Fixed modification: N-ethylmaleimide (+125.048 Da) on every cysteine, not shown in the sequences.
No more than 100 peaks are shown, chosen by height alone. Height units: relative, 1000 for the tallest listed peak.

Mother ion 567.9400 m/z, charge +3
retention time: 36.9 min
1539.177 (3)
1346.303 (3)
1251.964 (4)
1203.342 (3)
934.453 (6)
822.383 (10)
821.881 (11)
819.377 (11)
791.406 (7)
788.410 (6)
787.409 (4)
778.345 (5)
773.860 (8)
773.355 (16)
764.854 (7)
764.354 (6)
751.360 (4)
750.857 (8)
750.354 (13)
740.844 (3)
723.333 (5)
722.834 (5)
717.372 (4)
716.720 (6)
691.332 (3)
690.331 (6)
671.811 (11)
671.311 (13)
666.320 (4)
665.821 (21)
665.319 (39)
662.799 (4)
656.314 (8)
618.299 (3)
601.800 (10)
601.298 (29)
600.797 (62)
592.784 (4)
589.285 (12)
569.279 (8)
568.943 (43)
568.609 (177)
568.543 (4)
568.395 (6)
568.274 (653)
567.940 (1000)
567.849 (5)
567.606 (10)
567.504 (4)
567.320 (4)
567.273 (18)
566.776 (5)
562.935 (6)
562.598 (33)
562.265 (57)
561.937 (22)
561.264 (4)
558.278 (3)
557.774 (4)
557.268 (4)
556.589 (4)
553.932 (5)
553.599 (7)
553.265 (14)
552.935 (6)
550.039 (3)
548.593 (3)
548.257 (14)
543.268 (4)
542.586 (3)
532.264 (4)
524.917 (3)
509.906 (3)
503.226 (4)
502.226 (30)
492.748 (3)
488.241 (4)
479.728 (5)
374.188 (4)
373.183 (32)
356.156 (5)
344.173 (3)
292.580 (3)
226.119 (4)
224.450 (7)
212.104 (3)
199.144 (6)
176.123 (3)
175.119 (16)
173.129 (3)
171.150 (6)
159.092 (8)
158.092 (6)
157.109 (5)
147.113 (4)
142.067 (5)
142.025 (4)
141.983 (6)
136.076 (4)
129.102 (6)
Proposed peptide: RTDEPQRETGGNWR (secure)
Chemical formula: C69H108N26O25
Mass error: +0.2 ppm
Bonds covered: 11 of 13
Protein: Eukaryotic translation initiation factor 3 subunit A (eIF3a, Q9VN25)
Taxon: Drosophila melanogaster
Precursor neutral mass: 1700.798 Da
Order not fixed by the main ion series: P5-Q6, G11-N12
Matched peaks: y1-H2O at 157.109 | y1-NH3 at 158.092 | imm(W) at 159.092 | y1 at 175.119 | y1 13C at 176.123 | int(PQ) at 226.119 | y2-NH3 at 344.173 | b3-NH3 at 356.156 | b3 at 373.183 | b3 13C at 374.188 | y8-NH3^2 at 479.728 | y8^2 at 488.241 | b4 at 502.226 | b4 13C at 503.226 | y4 at 532.264 | y9-H2O^2 at 543.268 | b9^2 at 557.268 | b9^2 13C at 557.774 | b9^2 13C2 at 558.278 | parent-H2O^3 at 561.937 | parent-NH3^3 at 562.265 | parent-NH3^3 13C at 562.598 | parent-NH3^3 13C2 at 562.935 | parent^3 at 567.940 | parent^3 13C at 568.274 | parent^3 13C2 at 568.609 | parent^3 13C3 at 568.943 | y5 at 589.285 | y10^2 at 600.797 | y10^2 13C at 601.298 | y10^2 13C2 at 601.800 | y11-H2O^2 at 656.314 | b12-NH3^2 at 662.799 | y11^2 at 665.319 | y11^2 13C at 665.821 | y11^2 13C2 at 666.320 | b12^2 at 671.311 | b12^2 13C at 671.811 | y6 at 690.331 | y6 13C at 691.332 | y12^2 at 722.834 | y12^2 13C at 723.333 | b13^2 at 764.354 | b13^2 13C at 764.854 | y13^2 at 773.355 | y13^2 13C at 773.860 | y7 at 819.377

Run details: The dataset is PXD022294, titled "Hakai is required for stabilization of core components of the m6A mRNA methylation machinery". Source species: Drosophila melanogaster. Recorded for this sample: strain: S2R+; material: cells; genotype: control knockdown (lacZ dsRNA). Digest: trypsin. Spectra were recorded on Q Exactive Plus using HCD fragmentation.